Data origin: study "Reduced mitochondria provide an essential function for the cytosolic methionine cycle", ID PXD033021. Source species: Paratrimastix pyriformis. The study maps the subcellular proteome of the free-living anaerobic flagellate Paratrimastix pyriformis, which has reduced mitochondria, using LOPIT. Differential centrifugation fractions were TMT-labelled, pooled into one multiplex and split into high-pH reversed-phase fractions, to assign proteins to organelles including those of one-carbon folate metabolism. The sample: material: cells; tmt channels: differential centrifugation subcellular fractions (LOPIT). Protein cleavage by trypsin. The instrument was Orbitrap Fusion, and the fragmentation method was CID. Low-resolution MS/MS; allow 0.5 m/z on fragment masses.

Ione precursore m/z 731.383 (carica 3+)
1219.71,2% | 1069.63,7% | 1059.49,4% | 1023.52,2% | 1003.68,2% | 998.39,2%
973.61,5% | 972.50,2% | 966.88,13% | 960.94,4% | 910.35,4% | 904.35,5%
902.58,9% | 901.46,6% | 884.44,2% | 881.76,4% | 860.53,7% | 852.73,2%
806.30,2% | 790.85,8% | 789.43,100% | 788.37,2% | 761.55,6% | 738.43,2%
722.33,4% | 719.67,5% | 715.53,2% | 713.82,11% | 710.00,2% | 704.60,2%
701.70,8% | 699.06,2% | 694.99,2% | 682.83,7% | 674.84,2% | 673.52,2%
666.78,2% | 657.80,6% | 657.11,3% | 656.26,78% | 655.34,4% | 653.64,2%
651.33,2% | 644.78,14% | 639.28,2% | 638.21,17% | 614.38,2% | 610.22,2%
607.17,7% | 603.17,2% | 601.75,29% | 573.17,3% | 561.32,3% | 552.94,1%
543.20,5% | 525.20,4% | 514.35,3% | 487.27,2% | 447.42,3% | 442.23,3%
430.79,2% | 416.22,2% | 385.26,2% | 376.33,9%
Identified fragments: 514.35 -> y4 | 738.43 -> y6 +SH | 901.46 -> y7 +Y | 972.50 -> y8 +A | 1059.49 -> y9 +S | 1219.71 -> y10 +C(+57.02) | 666.78 -> y11^2+ +L | 789.43 -> y13^2+ +FV | 442.23 -> b2 +(+229.16)-IV | 614.38 -> b4 +GD | 761.55 -> b5 +F | 860.53 -> b6 +V | 973.61 -> b7 +L | 884.44 -> y7-NH3
Candidate peptides:
1. (+229.16)-IVGDFVLC(+57.02)SAYSHELPR (secure, 99%)
PTMs: a TMT 6/10/11-plex tag on the N-terminus and carbamidomethylation on C8
Calculated monoisotopic mass: 2191.1299 Da
Bonds covered: 10 of 16
Precursor neutral mass: 2191.127 Da